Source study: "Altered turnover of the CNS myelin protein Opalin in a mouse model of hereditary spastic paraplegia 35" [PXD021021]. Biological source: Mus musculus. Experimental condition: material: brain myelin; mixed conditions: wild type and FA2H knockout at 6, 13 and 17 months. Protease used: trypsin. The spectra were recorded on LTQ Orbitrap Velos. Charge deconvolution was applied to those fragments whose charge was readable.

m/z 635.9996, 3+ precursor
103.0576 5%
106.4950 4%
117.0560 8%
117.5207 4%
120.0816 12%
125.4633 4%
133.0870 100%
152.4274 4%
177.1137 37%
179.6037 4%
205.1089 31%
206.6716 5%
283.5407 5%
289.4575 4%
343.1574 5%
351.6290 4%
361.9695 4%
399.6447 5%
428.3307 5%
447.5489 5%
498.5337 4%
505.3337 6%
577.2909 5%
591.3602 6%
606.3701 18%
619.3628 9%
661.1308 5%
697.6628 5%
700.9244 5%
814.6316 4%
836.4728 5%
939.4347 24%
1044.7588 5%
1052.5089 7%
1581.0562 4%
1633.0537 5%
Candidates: {"[+229.1629]-WC[+71.0371]EYGLTFTEK[+229.1629]": "90%"}
Mods: a TMT 6/10/11-plex tag on the N-terminus, propionamide on C2 and a TMT 6/10/11-plex tag on K11
Elemental formula: C83[13C]8H134N16[15N]2O24S
Monoisotopic mass: 1904.9748 Da
Error: +1.1 ppm
Share of listed intensity explained: 18%
Bond coverage: 3 of 10
Protein match: Non-selective voltage-gated ion channel VDAC2 (Vdac2, Q60930)
Position in protein: 76-86
Organism: Mus musculus
Observed mass: 1904.977 Da
Peak identities: 606.37 y3, 939.43 b5, 1052.51 b6, 836.47 y5-18, 120.08 imm F